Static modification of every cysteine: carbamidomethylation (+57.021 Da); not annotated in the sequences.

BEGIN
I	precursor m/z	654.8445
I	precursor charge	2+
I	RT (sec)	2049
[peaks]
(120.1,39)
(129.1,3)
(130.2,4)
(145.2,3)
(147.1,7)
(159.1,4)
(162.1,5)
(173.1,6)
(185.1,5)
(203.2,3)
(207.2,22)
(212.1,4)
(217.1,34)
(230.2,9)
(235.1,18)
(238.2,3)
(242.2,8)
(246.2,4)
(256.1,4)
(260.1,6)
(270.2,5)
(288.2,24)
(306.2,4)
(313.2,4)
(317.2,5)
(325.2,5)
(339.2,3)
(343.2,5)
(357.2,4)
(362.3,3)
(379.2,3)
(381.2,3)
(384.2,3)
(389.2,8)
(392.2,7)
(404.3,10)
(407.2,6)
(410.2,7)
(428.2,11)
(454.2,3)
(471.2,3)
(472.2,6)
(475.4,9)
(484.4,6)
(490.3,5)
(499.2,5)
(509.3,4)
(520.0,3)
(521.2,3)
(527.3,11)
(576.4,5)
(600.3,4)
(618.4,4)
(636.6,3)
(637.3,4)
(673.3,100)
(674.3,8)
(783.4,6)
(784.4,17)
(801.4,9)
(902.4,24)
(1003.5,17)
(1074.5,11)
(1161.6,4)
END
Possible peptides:
* FSATTQPTASAVK 99%
Formula: C57H93N15O20; Theoretical neutral mass: 1307.6721 Da; Precursor mass error: +1.8 ppm; Intensity explained: 63%; Cleavages seen: 12 of 12; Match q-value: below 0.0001
Labelled peaks:
- 147.1: y(1)
- 246.2: y(2)
- 317.2: y(3)
- 404.3: y(4)
- 475.4: y(5)
- 576.4: y(6)
- 673.3: y(7)
- 801.4: y(8)
- 902.4: y(9)
- 1003.5: y(10)
- 1074.5: y(11)
- 1161.6: y(12)
- 235.1: b(2)
- 306.2: b(3)
- 407.2: b(4)
- 129.1: y(1)-H2O
- 783.4: y(8)-H2O
- 784.4: y(8)-NH3
- 217.1: b(2)-H2O
- 288.2: b(3)-H2O
- 389.2: b(4)-H2O
- 490.3: b(5)-H2O
- 618.4: b(6)-H2O
- 207.2: a(2)
- 379.2: a(4)
- 674.3: y(7) iso1

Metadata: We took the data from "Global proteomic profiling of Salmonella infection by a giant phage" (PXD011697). Derived from Salmonella phage SPN3US. The sample: material: cells; medium: M9CA medium with glucose. Protease used: trypsin. Analysis was carried out on Orbitrap Fusion Lumos. Fragment masses are of low resolution, good to about 0.5 m/z.